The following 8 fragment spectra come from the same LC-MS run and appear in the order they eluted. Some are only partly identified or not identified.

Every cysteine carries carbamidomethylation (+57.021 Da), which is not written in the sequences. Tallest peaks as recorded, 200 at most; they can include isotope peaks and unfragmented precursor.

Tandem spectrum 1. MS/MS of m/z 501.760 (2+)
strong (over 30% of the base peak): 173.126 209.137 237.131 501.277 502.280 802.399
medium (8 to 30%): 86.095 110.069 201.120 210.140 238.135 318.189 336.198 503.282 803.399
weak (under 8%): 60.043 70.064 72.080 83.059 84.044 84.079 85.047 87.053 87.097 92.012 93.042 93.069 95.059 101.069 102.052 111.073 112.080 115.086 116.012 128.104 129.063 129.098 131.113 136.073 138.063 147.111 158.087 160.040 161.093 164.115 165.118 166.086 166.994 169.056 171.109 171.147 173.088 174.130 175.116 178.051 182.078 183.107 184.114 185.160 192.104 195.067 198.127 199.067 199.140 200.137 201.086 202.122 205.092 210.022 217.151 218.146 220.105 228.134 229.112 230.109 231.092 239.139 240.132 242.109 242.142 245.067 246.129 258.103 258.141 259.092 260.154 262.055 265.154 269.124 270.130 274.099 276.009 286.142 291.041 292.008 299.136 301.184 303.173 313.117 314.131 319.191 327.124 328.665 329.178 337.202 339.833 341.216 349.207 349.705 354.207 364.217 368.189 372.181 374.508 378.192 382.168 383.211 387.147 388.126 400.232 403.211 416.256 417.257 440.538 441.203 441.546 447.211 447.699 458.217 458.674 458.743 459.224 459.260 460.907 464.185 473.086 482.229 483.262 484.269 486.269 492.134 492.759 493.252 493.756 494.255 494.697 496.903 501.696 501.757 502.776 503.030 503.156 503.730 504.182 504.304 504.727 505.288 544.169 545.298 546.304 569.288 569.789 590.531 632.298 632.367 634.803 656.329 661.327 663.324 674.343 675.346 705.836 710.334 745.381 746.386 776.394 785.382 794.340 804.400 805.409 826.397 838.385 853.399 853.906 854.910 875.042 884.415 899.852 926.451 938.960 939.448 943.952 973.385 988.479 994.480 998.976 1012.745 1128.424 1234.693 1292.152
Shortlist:
1. SLGAEELQR (confident)
Formula: C41H71N13O16
From protein: Calcyphosin (CAPS, A0A8D0JQJ6)
Position in protein: 40-48
Peak annotations: a1 60.043, imm(E-H2O) 84.044, imm(L/I) 86.095, imm(L/I) M+1 87.097, imm(Q) 101.069, imm(E) 102.052, a2 173.126, a2 M+1 174.130, y1 175.116, b2-H2O 183.107, b2 201.120, b2 M+1 202.122, b3-H2O 240.132, internal GAE 258.103, b3 258.141, y2-NH3 286.142, a4 301.184, y2 303.173, y5-H2O++ 328.665, b4 329.178, internal GAEE 387.147, y3 416.256, b5 458.217, b5 M+1 459.224, p-H2O++ 492.759, p-NH3++ 493.252, p-NH3++ M+1 493.756, p-NH3++ M+2 494.255, p++ 501.757, y4 545.298, y4 M+1 546.304, y5-H2O 656.329, y5 674.343, y5 M+1 675.346, y6 745.381, y6 M+1 746.386, y7-NH3 785.382, y7 802.399, y7 M+1 803.399, y7 M+2 804.400, y7 M+3 805.409

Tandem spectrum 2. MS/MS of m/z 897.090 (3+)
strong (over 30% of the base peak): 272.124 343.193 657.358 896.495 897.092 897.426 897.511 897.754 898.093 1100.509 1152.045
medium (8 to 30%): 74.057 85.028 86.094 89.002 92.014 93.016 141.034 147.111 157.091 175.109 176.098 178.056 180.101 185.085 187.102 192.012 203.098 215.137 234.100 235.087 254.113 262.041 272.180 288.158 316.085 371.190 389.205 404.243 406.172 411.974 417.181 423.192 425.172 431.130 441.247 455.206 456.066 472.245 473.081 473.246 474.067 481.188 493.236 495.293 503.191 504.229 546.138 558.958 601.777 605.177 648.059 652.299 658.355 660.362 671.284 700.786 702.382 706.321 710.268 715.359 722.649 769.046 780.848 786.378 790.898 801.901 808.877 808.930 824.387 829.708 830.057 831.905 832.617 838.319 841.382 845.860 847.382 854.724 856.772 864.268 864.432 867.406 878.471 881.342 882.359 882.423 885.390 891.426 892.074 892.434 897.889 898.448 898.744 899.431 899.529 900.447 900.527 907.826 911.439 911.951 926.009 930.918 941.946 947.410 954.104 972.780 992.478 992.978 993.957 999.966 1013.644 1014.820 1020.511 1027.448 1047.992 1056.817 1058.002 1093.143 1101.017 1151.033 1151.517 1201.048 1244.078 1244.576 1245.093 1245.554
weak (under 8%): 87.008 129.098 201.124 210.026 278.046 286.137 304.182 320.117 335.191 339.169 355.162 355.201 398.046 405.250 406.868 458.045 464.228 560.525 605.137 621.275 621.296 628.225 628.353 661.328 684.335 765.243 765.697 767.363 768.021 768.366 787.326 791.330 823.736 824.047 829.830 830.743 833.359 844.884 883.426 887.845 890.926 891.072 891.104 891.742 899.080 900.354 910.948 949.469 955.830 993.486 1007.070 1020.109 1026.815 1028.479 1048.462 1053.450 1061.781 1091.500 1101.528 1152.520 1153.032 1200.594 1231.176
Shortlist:
1. TTSVTSEYGTPHIDHLEQSSDKEK (probable)
Formula: C113H177N31O45
Peak annotations: imm(L/I) 86.094, y1 147.111, a2 175.109, b2 203.098, b3-H2O 272.124, b4-H2O 371.190, b4 389.205, y3 404.243, y3 M+1 405.250, b5-H2O 472.245, internal TSEY 481.188, b7 706.321, y14++ 831.905, y15++ 882.423, p-H2O+++ 891.072, p-NH3+++ 891.426, p+++ 897.092, p+++ M+1 897.426, p+++ M+2 897.754, p+++ M+3 898.093, y16++ 910.948, y17++ 992.478, y17++ M+1 992.978, y17++ M+2 993.486, b10 1027.448, y18-H2O++ 1047.992, y18-NH3++ 1048.462, y19-H2O++ 1091.500, y19++ 1100.509, y19++ M+1 1101.017, y19++ M+2 1101.528, y20++ 1151.033, y10 1200.594, y22++ 1244.078, y22++ M+1 1244.576

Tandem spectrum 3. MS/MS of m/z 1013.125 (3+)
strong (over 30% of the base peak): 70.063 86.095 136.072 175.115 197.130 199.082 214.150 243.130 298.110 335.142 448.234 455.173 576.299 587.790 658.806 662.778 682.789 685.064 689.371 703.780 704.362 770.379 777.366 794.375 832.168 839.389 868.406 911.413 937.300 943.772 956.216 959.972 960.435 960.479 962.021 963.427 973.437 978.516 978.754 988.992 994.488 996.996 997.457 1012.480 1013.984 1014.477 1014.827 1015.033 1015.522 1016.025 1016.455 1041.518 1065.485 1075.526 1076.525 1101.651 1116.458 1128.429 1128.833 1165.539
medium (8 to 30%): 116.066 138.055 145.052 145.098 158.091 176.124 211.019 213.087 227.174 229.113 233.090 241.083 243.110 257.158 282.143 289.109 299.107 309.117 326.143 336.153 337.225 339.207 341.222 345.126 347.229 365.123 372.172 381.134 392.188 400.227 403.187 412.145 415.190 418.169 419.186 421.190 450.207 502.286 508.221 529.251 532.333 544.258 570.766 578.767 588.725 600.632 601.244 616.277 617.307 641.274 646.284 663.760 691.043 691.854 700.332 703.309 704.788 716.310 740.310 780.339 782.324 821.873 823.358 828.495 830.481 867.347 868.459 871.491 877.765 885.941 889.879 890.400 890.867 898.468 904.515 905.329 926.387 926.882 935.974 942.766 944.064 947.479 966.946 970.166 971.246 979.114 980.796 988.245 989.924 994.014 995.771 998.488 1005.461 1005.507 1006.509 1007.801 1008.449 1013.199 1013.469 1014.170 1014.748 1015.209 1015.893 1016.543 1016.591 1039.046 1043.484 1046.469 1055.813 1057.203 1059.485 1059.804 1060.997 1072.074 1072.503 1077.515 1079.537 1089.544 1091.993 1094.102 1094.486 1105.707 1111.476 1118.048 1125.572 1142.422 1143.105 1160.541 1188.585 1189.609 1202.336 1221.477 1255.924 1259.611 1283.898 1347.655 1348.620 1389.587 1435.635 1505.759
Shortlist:
1. FCFTPHVESGCLAGNTALQEELQLCR (probable)
Formula: C129H201N37O42S3
Peak annotations: imm(P) 70.063, imm(L/I) 86.095, y1-NH3 158.091, y1 175.115, y3 448.234, b3 455.173, y8-H2O++ 529.251, y4 576.299, y5 689.371, b14++ 782.324, b16++ 889.879, y7 947.479, y17++ 966.946, b18-NH3++ 973.437, y8 1075.526, y8 M+1 1076.525, y9 1188.585, b12 1435.635

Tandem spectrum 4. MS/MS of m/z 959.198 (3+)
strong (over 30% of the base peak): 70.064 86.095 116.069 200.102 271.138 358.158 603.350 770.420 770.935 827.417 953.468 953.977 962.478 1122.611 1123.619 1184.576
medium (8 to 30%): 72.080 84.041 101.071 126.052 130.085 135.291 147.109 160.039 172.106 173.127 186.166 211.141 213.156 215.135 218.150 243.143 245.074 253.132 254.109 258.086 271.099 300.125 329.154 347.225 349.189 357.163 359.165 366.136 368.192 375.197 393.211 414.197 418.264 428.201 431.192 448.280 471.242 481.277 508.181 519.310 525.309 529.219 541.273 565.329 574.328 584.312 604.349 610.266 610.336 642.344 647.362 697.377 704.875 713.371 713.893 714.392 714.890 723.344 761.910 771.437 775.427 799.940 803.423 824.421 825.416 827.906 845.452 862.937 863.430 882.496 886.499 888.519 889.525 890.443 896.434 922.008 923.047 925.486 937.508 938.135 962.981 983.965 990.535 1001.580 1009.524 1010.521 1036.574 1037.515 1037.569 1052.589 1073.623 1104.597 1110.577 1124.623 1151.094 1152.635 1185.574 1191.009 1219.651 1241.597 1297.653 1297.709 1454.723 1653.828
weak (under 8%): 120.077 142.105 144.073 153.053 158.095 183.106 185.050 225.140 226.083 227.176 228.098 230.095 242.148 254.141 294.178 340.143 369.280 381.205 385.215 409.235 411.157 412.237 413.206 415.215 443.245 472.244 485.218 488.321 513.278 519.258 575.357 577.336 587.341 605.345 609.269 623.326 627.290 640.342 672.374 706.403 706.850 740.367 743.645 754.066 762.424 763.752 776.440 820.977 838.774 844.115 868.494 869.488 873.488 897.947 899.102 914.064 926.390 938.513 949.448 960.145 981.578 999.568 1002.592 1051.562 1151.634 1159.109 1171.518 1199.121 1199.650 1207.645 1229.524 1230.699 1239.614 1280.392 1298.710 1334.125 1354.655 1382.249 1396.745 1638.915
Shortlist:
1. AAGAPITQEGLLPPPTPIPSVLQGNQIVP (probable)
Formula: C131H215N33O39
Peak annotations: imm(P) 70.064, imm(V) 72.080, imm(L/I) 86.095, imm(Q) 101.071, y1 116.069, a3 172.106, b3 200.102, y2 215.135, a4 243.143, b4-H2O 253.132, b4 271.138, b5 368.192, internal PPPT 393.211, b6 481.277, internal PPPTPI 603.350, internal PPPTPI M+1 604.349, y8 868.494, b10 896.434, b11 1009.524, b11 M+1 1010.521, y10-H2O 1036.574, y10-H2O M+1 1037.569, b12-H2O 1104.597, b12 1122.611, b12 M+1 1123.619, b12 M+2 1124.623, y11 1151.634, y11 M+1 1152.635, b13 1219.651, b15-NH3 1396.745, y16-H2O 1638.915

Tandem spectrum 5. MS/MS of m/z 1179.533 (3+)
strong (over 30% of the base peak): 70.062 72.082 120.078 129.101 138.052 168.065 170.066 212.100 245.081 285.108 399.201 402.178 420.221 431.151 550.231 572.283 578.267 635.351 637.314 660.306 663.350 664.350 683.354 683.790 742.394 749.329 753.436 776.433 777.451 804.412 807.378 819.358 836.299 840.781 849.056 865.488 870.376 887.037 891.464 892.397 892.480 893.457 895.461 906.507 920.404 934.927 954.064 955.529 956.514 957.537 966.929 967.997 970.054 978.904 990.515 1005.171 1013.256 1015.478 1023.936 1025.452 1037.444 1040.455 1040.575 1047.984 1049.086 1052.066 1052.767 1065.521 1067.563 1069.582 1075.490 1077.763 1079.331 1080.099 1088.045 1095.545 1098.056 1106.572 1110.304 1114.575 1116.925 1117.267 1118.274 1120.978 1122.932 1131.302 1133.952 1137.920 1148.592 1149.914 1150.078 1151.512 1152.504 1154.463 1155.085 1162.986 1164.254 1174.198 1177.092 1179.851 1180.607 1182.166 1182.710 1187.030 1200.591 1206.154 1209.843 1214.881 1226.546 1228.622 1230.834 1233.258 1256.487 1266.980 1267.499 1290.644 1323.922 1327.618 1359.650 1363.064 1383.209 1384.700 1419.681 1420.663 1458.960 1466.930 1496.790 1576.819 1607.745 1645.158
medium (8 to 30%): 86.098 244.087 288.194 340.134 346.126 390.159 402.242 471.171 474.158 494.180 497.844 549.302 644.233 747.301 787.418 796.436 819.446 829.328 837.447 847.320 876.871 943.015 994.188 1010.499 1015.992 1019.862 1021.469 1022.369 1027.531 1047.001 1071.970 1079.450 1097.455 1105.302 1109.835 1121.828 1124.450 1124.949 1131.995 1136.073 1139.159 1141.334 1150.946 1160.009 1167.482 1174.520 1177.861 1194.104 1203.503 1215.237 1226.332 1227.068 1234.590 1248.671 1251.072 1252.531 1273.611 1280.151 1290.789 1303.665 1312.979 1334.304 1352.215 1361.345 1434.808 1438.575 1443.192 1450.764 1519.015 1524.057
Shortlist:
1. VFHEFFGGDNPFNEFFDAEGNEVDLNFGGLR (probable)
Formula: C163H218N40O50
From protein: DnaJ heat shock protein family (Hsp40) member B13 (DNAJB13, A0A8D1SGK9)
Position in protein: 137-167
Peak annotations: imm(P) 70.062, imm(V) 72.082, imm(L/I) 86.098, imm(F) 120.078, y4 402.242, y5 549.302, y12-NH3++ 637.314, b5 660.306, y6 663.350, y6 M+1 664.350, y7 776.433, b6 807.378, b14++ 819.358, y8 891.464, y9 990.515, b17++ 1023.936, y19++ 1071.970, y22++ 1251.072, y12-NH3 1273.611, y12 1290.644, y13 1419.681

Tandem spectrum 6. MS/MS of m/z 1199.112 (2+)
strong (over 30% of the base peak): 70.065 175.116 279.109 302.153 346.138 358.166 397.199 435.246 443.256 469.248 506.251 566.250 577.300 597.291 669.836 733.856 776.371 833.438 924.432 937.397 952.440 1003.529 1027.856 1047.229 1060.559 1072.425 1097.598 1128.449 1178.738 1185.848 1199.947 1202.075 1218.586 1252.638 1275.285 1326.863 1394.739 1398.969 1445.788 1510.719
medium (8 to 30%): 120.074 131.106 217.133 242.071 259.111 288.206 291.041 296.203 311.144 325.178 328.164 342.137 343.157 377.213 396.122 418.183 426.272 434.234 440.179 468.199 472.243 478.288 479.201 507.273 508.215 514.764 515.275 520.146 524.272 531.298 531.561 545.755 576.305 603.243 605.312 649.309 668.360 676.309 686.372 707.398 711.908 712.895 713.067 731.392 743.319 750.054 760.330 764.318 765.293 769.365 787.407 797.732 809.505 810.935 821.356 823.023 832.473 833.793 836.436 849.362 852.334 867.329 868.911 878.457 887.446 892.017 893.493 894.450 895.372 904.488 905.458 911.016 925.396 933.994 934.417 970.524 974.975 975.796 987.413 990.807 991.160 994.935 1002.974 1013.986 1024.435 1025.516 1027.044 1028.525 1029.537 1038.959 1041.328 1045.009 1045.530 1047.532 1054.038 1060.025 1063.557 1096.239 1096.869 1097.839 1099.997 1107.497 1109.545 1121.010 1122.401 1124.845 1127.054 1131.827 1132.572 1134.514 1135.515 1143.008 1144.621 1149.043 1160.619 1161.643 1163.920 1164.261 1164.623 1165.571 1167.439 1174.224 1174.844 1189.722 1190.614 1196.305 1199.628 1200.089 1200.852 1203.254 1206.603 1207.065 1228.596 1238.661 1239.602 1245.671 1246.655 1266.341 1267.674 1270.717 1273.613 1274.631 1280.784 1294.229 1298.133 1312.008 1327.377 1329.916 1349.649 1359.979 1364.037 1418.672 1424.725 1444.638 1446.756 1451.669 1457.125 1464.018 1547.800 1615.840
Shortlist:
1. EFYNLDGLSLLEVADLVETTR (probable)
Formula: C107H169N25O37
Peak annotations: y1 175.116, b2-H2O 259.111, y3 377.213, b3 440.179, y4 506.251, y5 605.312, b5-H2O 649.309, b6-H2O 764.318, b6-NH3 765.293, b7-H2O 821.356, y7 833.438, y8-NH3 887.446, b8-H2O 934.417, b8 952.440, y18-H2O++ 970.524, y9 1003.529, y10 1132.572, p-NH3++ 1190.614, y11 1245.671, y13 1445.788

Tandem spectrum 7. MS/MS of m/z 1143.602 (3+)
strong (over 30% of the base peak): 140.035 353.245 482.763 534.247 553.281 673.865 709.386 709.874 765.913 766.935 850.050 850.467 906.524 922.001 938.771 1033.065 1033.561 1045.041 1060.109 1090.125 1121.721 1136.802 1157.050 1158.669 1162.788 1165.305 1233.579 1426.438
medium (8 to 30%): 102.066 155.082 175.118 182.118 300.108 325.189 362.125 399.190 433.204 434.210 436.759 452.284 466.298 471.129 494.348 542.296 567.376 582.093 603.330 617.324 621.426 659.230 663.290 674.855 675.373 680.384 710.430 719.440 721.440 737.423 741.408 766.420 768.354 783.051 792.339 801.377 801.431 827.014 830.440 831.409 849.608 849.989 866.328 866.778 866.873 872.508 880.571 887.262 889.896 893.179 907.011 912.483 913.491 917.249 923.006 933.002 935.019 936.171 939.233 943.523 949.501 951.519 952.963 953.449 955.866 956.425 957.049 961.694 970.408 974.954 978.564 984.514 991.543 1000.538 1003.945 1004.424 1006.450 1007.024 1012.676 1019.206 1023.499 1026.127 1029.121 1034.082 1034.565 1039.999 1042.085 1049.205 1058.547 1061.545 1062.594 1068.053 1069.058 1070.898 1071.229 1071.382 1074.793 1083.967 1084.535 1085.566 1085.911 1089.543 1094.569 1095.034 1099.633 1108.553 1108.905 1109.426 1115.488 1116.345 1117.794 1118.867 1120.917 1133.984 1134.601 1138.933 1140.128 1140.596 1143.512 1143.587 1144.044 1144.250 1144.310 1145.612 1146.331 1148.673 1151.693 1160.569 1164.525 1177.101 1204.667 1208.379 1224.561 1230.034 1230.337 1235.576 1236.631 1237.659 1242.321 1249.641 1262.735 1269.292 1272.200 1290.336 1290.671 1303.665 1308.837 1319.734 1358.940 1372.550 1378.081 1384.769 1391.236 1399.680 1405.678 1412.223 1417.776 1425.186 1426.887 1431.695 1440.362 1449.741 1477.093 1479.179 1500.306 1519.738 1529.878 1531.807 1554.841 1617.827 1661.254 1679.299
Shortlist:
1. RDELLAQHAAGALALPALVATLTQVIEETEER (probable)
Formula: C149H250N42O50
Peak annotations: y1 175.118, y3 433.204, y4 534.247, b10++ 553.281, b12++ 617.324, y5 663.290, b13++ 673.865, b6-H2O 680.384, b14++ 709.386, b15++ 765.913, b15++ M+1 766.420, y6 792.339, b18++ 906.524, b20++ 991.543, b21-H2O++ 1033.065, b21-H2O++ M+1 1033.561, b21++ 1042.085, b22-NH3++ 1090.125, b23-H2O++ 1140.128, b24-NH3++ 1204.667, y10 1233.579, b25++ 1262.735, b30-NH3++ 1554.841, y14 1617.827

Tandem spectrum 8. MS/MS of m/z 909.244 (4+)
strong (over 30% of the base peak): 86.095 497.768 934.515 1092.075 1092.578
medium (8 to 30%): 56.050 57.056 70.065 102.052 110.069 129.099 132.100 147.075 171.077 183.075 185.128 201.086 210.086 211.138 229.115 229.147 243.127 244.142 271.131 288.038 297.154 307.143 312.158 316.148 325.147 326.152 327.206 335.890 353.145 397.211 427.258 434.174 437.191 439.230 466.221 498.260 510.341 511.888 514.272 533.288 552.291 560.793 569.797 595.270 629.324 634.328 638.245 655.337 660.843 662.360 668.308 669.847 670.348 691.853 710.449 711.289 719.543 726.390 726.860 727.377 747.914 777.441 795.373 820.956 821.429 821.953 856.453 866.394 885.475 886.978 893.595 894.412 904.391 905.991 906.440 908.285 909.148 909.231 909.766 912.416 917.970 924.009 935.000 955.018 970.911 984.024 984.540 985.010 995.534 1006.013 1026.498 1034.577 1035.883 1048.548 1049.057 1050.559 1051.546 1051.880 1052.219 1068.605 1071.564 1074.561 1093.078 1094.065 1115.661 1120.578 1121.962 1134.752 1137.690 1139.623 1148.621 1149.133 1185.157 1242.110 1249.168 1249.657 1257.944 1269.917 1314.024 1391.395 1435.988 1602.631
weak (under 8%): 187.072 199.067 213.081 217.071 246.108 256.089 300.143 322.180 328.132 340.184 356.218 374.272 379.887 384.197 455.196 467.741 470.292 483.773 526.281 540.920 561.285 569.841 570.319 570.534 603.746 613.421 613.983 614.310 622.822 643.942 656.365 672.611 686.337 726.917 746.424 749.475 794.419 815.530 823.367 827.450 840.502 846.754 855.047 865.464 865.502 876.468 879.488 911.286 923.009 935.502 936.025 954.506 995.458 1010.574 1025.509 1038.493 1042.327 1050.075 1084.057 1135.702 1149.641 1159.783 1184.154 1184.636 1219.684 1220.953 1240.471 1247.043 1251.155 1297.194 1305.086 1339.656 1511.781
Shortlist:
1. EGSPLEDLALLEALSEVVQSTEQLKDEISHILK (possible)
Peak annotations: imm(P) 70.065, imm(L/I) 86.095, imm(H) 110.069, b2 187.072, a3 246.108, b3-H2O 256.089, internal VVQ 327.206, b4-H2O 353.145, internal LLE 356.218, internal ALLE 427.258, b5-H2O 466.221, y4 510.341, b6-H2O 595.270, y17+++ 656.365, y6 710.449, y12++ 726.917, y13++ 777.441, y14++ 820.956, y15-NH3++ 876.468, b9-H2O 894.412, p++++ 909.231, y16++ 934.515, b10 1025.509, y18++ 1048.548, y18++ M+1 1049.057, y19++ 1092.075, y19++ M+1 1092.578, y19++ M+2 1093.078, b11-H2O 1120.578, y20-H2O++ 1139.623, y20++ 1148.621, y20++ M+1 1149.133, y20++ M+2 1149.641, y21++ 1184.154, b12-H2O 1249.657

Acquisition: The sample originates from Sus scrofa domesticus. Oviductal flushing EVs isolated by serial ultracentrifugation; in-solution trypsin digestion with ProteaseMax, DTT/IAA; AdvanceBio Peptide Mapping C18 column, 0–40% acetonitrile gradient; Agilent 6550 Q-TOF, positive ESI, auto MS/MS. The sample: strain: Large White x Landrace crossbred sows; time: day 6 after onset of estrus or insemination; method: Agilent 6550 Q-TOF, reversed-phase C18, positive ESI, auto MS/MS. The protein sample was treated with trypsin for digestion. The fragments were produced by CID.